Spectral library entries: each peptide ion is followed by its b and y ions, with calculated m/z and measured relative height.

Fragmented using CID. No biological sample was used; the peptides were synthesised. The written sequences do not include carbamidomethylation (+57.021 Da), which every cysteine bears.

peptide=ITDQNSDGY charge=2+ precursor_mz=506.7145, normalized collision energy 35
```text
picco 572.267: 10000 <b5>
picco 831.348: 9426 <b8>
picco 458.225: 7821 <b4>
picco 182.081: 7092 <y1>
picco 555.205: 6325 <y5>
picco 774.326: 6286 <b7>
picco 441.162: 5735 <y4>
picco 659.299: 5400 <b6>
picco 239.103: 4297 <y2>
picco 354.130: 3878 <y3>
picco 798.290: 1910 <y7>
picco 330.166: 1195 <b3>
picco 215.139: 721 <b2>
picco 683.263: 469 <y6>
picco 899.338: 31 <y8>
```

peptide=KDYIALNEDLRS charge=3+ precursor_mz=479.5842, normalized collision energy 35
```text
picco 591.314: 10000 <b5>
picco 367.177: 6533 <y6 2+>
picco 666.351: 6348 <b11 2+>
picco 490.262: 6035 <y4>
picco 704.398: 5972 <b6>
picco 619.305: 3982 <y5>
picco 733.348: 3491 <y6>
picco 423.719: 3469 <y7 2+>
picco 375.235: 3389 <y3>
picco 520.277: 3159 <b4>
picco 352.703: 2390 <b6 2+>
picco 409.724: 2360 <b7 2+>
picco 597.312: 2186 <y10 2+>
picco 262.151: 2162 <y2>
picco 531.759: 1857 <b9 2+>
picco 459.238: 1155 <y8 2+>
picco 244.129: 1151 <b2>
picco 296.160: 1029 <b5 2+>
picco 818.441: 1006 <b7>
picco 588.301: 986 <b10 2+>
picco 310.156: 534 <y5 2+>
picco 407.193: 372 <b3>
picco 515.780: 177 <y9 2+>
picco 846.432: 171 <y7>
picco 1062.510: 94 <b9>
picco 947.483: 58 <b8>
picco 474.245: 38 <b8 2+>
picco 917.469: 34 <y8>
picco 1030.553: 32 <y9>
picco 188.121: 20 <y3 2+>
picco 260.642: 9 <b4 2+>
```

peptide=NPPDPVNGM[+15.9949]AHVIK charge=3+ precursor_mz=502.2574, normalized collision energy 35
```text
picco 647.335: 10000 <y12 2+>
picco 541.295: 2717 <y10 2+>
picco 496.324: 2332 <y4>
picco 623.288: 1455 <b12 2+>
picco 492.768: 1122 <y9 2+>
picco 598.808: 1058 <y11 2+>
picco 212.103: 748 <b2>
picco 679.830: 739 <b13 2+>
picco 424.183: 684 <b4>
picco 695.861: 629 <y13 2+>
picco 443.234: 425 <y8 2+>
picco 521.235: 210 <b5>
picco 386.213: 166 <y7 2+>
picco 771.418: 154 <y7>
picco 357.702: 148 <y6 2+>
picco 359.265: 145 <y3>
picco 885.461: 143 <y8>
picco 567.361: 127 <y5>
picco 620.304: 122 <b6>
picco 573.753: 96 <b11 2+>
picco 284.184: 85 <y5 2+>
picco 260.197: 80 <y2>
picco 309.156: 79 <b3>
picco 714.397: 71 <y6>
picco 791.368: 33 <b8>
picco 1081.582: 29 <y10>
picco 147.113: 28 <y1>
picco 734.347: 26 <b7>
picco 180.136: 7 <y3 2+>
picco 1009.441: 6 <b10>
picco 938.404: 5 <b9>
```

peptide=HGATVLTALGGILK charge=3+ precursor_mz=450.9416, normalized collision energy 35
```text
picco 487.324: 10000 <y5>
picco 432.751: 8799 <b9 2+>
picco 367.172: 6421 <b4>
picco 600.408: 4026 <y6>
picco 376.208: 2800 <b8 2+>
picco 386.750: 2561 <y8 2+>
picco 602.856: 2554 <b13 2+>
picco 751.410: 2281 <b8>
picco 340.690: 2239 <b7 2+>
picco 579.325: 1630 <b6>
picco 466.241: 1459 <b5>
picco 430.302: 1414 <y4>
picco 671.445: 1359 <y7>
picco 546.314: 1252 <b12 2+>
picco 461.261: 967 <b10 2+>
picco 772.493: 942 <y8>
picco 290.166: 649 <b6 2+>
picco 680.373: 544 <b7>
picco 336.226: 520 <y7 2+>
picco 443.292: 403 <y9 2+>
picco 260.197: 375 <y2>
picco 300.708: 309 <y6 2+>
picco 373.281: 280 <y3>
picco 147.113: 253 <y1>
picco 266.125: 32 <b3>
picco 184.090: 26 <b4 2+>
picco 1091.621: 25 <b12>
picco 885.577: 22 <y9>
picco 543.350: 22 <y11 2+>
picco 187.144: 18 <y3 2+>
picco 978.537: 18 <b11>
picco 864.494: 15 <b9>
picco 195.088: 12 <b2>
```

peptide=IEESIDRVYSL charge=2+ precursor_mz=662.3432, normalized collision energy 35
```text
picco 1105.552: 10000 <b9>
picco 596.796: 7886 <b10 2+>
picco 942.489: 6982 <b8>
picco 752.394: 3762 <y6>
picco 219.134: 2964 <y2>
picco 553.280: 2910 <b9 2+>
picco 1081.552: 2761 <y9>
picco 382.197: 2411 <y3>
picco 952.510: 1705 <y8>
picco 243.134: 1670 <b2>
picco 605.801: 1661 <y10 2+>
picco 637.367: 1188 <y5>
picco 843.421: 1132 <b7>
picco 1192.584: 1092 <b10>
picco 541.280: 1072 <y9 2+>
picco 572.293: 970 <b5>
picco 865.478: 920 <y7>
picco 372.177: 741 <b3>
picco 459.209: 597 <b4>
picco 481.266: 543 <y4>
picco 687.320: 443 <b6>
picco 1210.595: 241 <y10>
picco 433.243: 135 <y7 2+>
picco 422.214: 109 <b7 2+>
picco 319.187: 63 <y5 2+>
picco 376.701: 32 <y6 2+>
```

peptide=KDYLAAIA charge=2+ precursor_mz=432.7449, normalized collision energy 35
```text
picco 388.221: 10000 <b7 2+>
picco 662.351: 4492 <b6>
picco 775.435: 2664 <b7>
picco 591.314: 829 <b5>
picco 203.139: 607 <y2>
picco 274.176: 412 <y3>
picco 331.679: 305 <b6 2+>
picco 520.277: 256 <b4>
picco 345.213: 186 <y4>
picco 407.193: 39 <b3>
picco 458.297: 32 <y5>
picco 244.129: 16 <b2>
picco 621.361: 15 <y6>
picco 736.388: 2 <y7>
```

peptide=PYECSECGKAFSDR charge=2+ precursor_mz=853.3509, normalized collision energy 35
```text
picco 595.283: 10000 <y5>
picco 723.293: 9131 <y12 2+>
picco 723.378: 9131 <y6>
picco 940.431: 7188 <y8>
picco 1156.505: 6152 <y10>
picco 804.825: 5732 <y13 2+>
picco 780.400: 5503 <y7>
picco 1316.536: 5415 <y11>
picco 524.246: 5405 <y4>
picco 1531.583: 4531 <b13>
picco 1111.418: 4163 <b9>
picco 1069.473: 4014 <y9>
picco 658.772: 3318 <y11 2+>
picco 390.166: 2969 <b3>
picco 1329.524: 2861 <b11>
picco 377.178: 2693 <y3>
picco 766.271: 2428 <b6>
picco 766.295: 2428 <b13 2+>
picco 1182.455: 2363 <b10>
picco 1445.578: 2028 <y12>
picco 550.197: 1755 <b4>
picco 261.123: 1013 <b2>
picco 926.302: 959 <b7>
picco 290.146: 790 <y2>
picco 637.229: 683 <b5>
picco 1416.556: 598 <b12>
picco 983.323: 528 <b8>
picco 578.756: 321 <y10 2+>
picco 1608.642: 190 <y13>
picco 535.240: 109 <y9 2+>
picco 708.782: 82 <b12 2+>
picco 556.213: 49 <b9 2+>
```

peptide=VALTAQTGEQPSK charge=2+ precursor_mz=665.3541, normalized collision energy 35
```text
picco 999.511: 10000 <b10>
picco 331.198: 8442 <y3>
picco 580.301: 5776 <y11 2+>
picco 645.320: 4358 <y6>
picco 874.427: 4260 <y8>
picco 746.368: 4109 <y7>
picco 945.464: 3364 <y9>
picco 1046.511: 3218 <y10>
picco 871.452: 2305 <b9>
picco 584.340: 1801 <b6>
picco 459.256: 1754 <y4>
picco 456.282: 1500 <b5>
picco 385.245: 1153 <b4>
picco 685.388: 1041 <b7>
picco 1183.595: 1016 <b12>
picco 588.299: 1010 <y5>
picco 284.197: 690 <b3>
picco 615.820: 614 <y12 2+>
picco 1159.595: 465 <y11>
picco 742.409: 397 <b8>
picco 234.145: 359 <y2>
picco 523.759: 352 <y10 2+>
picco 1096.563: 274 <b11>
picco 473.235: 221 <y9 2+>
picco 1230.632: 73 <y12>
picco 323.164: 47 <y6 2+>
```

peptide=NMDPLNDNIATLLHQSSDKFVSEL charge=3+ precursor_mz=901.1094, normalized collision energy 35
```text
picco 1171.105: 10000 <y21 2+>
picco 1228.619: 5928 <y22 2+>
picco 1066.037: 836 <y19 2+>
picco 781.885: 774 <b14 2+>
picco 1009.015: 611 <y18 2+>
picco 1122.579: 406 <y20 2+>
picco 361.118: 369 <b3>
picco 837.435: 342 <y7>
picco 837.938: 342 <y15 2+>
picco 1177.576: 340 <b21 2+>
picco 951.502: 303 <y17 2+>
picco 1221.092: 290 <b22 2+>
picco 889.431: 251 <b16 2+>
picco 802.420: 208 <y14 2+>
picco 751.896: 177 <y13 2+>
picco 1011.499: 145 <y9>
picco 722.408: 142 <y6>
picco 845.914: 141 <b15 2+>
picco 1199.536: 139 <b11>
picco 800.324: 115 <b7>
picco 685.297: 114 <b6>
picco 638.812: 80 <y11 2+>
picco 695.354: 75 <y12 2+>
picco 1128.042: 66 <b20 2+>
picco 348.177: 65 <y3>
picco 1276.617: 60 <y11>
picco 1389.701: 60 <y12>
picco 1139.558: 58 <y10>
picco 1098.488: 49 <b10>
picco 571.254: 48 <b5>
picco 1027.451: 48 <b9>
picco 594.313: 48 <y5>
picco 447.245: 42 <y4>
picco 924.467: 42 <y8>
picco 990.460: 41 <b18 2+>
picco 1294.139: 34 <y23 2+>
picco 458.170: 34 <b4>
picco 932.947: 29 <b17 2+>
picco 1901.997: 21 <y17>
picco 1502.785: 19 <y13>
picco 1312.620: 19 <b12>
picco 1603.833: 16 <y14>
picco 1425.704: 15 <b13>
picco 506.253: 13 <y9 2+>
picco 914.367: 12 <b8>
picco 570.283: 9 <y10 2+>
picco 1674.870: 8 <y15>
picco 419.221: 5 <y7 2+>
picco 894.481: 4 <y16 2+>
picco 261.145: 2 <y2>
```

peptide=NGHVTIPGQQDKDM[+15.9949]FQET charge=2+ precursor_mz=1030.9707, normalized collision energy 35
```text
picco 971.442: 10000 <b17 2+>
picco 622.331: 9482 <b6>
picco 945.439: 6172 <y16 2+>
picco 914.392: 3384 <y7>
picco 906.920: 2625 <b16 2+>
picco 769.357: 1188 <b14 2+>
picco 973.949: 1185 <y17 2+>
picco 842.891: 1177 <b15 2+>
picco 408.199: 1169 <b4>
picco 509.247: 1134 <b5>
picco 904.464: 936 <b9>
picco 786.297: 644 <y6>
picco 309.131: 596 <b3>
picco 720.309: 474 <y12 2+>
picco 671.271: 449 <y5>
picco 524.235: 275 <y4>
picco 719.383: 254 <b7>
picco 377.167: 206 <y3>
picco 827.375: 157 <y14 2+>
picco 643.272: 109 <y10 2+>
picco 638.326: 94 <b12 2+>
picco 579.243: 82 <y9 2+>
picco 452.735: 58 <b9 2+>
picco 776.405: 57 <b8>
picco 1032.522: 39 <b10>
```

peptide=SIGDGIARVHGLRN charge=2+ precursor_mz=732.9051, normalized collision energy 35
```text
picco 546.823: 10000 <y10 2+>
picco 666.878: 1692 <b13 2+>
picco 604.336: 527 <y11 2+>
picco 596.326: 471 <y5>
picco 459.267: 396 <y4>
picco 695.395: 375 <y6>
picco 1006.543: 369 <b10>
picco 543.277: 260 <b6>
picco 588.828: 203 <b12 2+>
picco 869.484: 195 <b9>
picco 770.416: 195 <b8>
picco 632.847: 161 <y12 2+>
picco 1176.648: 154 <b12>
picco 532.286: 109 <b11 2+>
picco 402.246: 107 <y3>
picco 430.193: 84 <b5>
picco 518.312: 82 <y9 2+>
picco 503.775: 82 <b10 2+>
picco 1063.564: 69 <b11>
picco 851.496: 62 <y7>
picco 426.252: 52 <y7 2+>
picco 373.172: 51 <b4>
picco 461.770: 42 <y8 2+>
picco 1332.750: 39 <b13>
picco 289.162: 37 <y2>
picco 258.145: 25 <b3>
picco 1092.638: 24 <y10>
picco 1207.665: 22 <y11>
picco 922.533: 19 <y8>
picco 1035.617: 12 <y9>
picco 435.246: 11 <b9 2+>
picco 1264.687: 8 <y12>
```

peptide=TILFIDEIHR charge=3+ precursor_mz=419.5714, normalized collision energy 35
```text
picco 215.139: 10000 <b2>
picco 465.246: 5942 <y7 2+>
picco 391.711: 4082 <y6 2+>
picco 521.788: 3691 <y8 2+>
picco 213.135: 2284 <y3 2+>
picco 578.330: 1884 <y9 2+>
picco 328.223: 1279 <b3>
picco 782.416: 1035 <y6>
picco 669.331: 882 <y5>
picco 175.119: 627 <y1>
picco 554.305: 564 <y4>
picco 312.178: 483 <y2>
picco 335.169: 475 <y5 2+>
picco 425.262: 295 <y3>
picco 277.656: 285 <y4 2+>
picco 475.292: 285 <b4>
picco 588.376: 232 <b5>
picco 541.798: 179 <b9 2+>
picco 703.403: 151 <b6>
picco 832.445: 101 <b7>
picco 156.593: 74 <y2 2+>
picco 929.484: 52 <y7>
```